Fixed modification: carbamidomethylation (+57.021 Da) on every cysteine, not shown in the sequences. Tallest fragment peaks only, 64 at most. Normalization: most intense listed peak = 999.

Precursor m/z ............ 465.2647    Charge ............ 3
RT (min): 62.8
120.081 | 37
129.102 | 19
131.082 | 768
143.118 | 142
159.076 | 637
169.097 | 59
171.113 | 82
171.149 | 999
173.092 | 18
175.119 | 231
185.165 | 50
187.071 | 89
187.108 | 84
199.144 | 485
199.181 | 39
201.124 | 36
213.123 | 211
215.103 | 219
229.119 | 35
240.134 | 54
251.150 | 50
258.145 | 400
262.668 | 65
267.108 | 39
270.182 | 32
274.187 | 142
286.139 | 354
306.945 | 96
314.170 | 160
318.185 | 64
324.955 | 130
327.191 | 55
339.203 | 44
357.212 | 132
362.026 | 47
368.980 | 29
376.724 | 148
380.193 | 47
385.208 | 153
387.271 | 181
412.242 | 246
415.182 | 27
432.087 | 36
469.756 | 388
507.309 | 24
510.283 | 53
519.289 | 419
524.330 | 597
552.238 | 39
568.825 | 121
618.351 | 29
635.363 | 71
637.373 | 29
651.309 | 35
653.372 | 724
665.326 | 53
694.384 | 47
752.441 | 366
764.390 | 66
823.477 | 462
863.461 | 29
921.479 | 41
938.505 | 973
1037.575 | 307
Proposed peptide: SAVVVDAVEHLVR [very strong]
Molecular formula: C61H104N18O19
Error: -0.2 ppm
Intensity explained: 91%
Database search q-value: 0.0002
Protein's organism: Mycobacterium tuberculosis
Marked peaks: 131.08 is a2 | 143.12 is internal AV-CO | 159.08 is b2 | 171.11 is internal AV | 171.15 is internal VV-CO | 175.12 is y1 | 187.07 is internal DA | 187.11 is internal VD-CO | 199.14 is internal VV | 201.12 is internal VE-CO | 215.10 is internal VD | 229.12 is internal VE | 240.13 is b3-H2O | 251.15 is internal HL | 258.15 is b3 | 262.67 is y4^2 | 267.11 is internal EH | 270.18 is internal AVV | 274.19 is y2 | 286.14 is internal VDA | 314.17 is internal VVD | 318.19 is y5-H2O^2 | 327.19 is y5^2 | 339.20 is b4-H2O | 357.21 is b4 | 376.72 is y6^2 | 380.19 is internal EHL | 385.21 is internal VVDA | 387.27 is y3 | 412.24 is y7^2 | 415.18 is internal DAVE | 469.76 is y8^2 | 510.28 is y9-H2O^2 | 519.29 is y9^2 | 524.33 is y4 | 568.83 is y10^2 | 635.36 is y5-H2O | 653.37 is y5 | 752.44 is y6 | 823.48 is y7 | 921.48 is y8-NH3 | 938.51 is y8 | 1037.58 is y9

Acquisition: Organism of origin: Mycobacterium tuberculosis TBR27. Recorded for this sample: material: inner membrane domain fraction; medium: Middlebrook 7H9 with OADC. The proteins underwent trypsin digestion. Source instrument: Q Exactive.